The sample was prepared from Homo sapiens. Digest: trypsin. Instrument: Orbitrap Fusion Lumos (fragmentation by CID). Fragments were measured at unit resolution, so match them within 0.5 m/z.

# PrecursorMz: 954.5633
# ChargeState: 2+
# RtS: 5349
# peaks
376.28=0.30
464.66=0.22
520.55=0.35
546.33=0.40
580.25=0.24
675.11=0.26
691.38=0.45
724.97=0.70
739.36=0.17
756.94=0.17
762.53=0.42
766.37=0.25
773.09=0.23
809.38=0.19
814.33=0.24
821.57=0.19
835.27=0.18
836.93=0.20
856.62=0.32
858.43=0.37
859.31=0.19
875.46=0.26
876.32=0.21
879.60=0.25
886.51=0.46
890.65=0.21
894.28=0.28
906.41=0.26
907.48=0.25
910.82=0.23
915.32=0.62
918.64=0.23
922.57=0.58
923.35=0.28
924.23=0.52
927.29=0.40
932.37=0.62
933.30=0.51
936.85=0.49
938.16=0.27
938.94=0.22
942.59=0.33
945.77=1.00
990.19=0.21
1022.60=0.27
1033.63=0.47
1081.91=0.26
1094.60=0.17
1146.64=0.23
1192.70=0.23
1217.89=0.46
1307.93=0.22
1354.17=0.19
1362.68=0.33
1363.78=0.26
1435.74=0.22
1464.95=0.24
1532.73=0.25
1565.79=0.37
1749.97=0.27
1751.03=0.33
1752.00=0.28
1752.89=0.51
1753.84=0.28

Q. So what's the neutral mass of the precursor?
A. That works out to 1907.112 Da: (m/z − 1.00728) × 2.

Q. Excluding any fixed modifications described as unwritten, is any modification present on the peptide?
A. Yes. The peptide carries the following: a TMT 6/10/11-plex tag on the N-terminus and a TMT 6/10/11-plex tag on K14.

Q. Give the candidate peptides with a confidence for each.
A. [TMT6plex]-LTTGNGLFLSEGLK[TMT6plex]
Conf.: 99%

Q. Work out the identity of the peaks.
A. 376.28: y1, 546.33: y3, 762.53: y5, 875.46: y6, 886.51: b7, 945.77: precursor-18^2, 1022.60: y7, 1033.63: b8, 1146.64: b9, 1192.70: y9, 1362.68: b11, 1363.78: y11, 1464.95: y12, 1532.73: b13, 1565.79: y13

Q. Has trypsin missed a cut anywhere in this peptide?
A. Missed cleavages: none.

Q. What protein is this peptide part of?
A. Alpha-1-antitrypsin (SERPINA1, P01009), residues 136 to 149.

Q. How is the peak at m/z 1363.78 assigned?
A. m/z 1363.78 corresponds to y11, i.e. the last 11 residues (GNGLFLSEGLK), charge 1+.

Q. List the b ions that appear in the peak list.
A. b7, b8, b9, b11 and b13.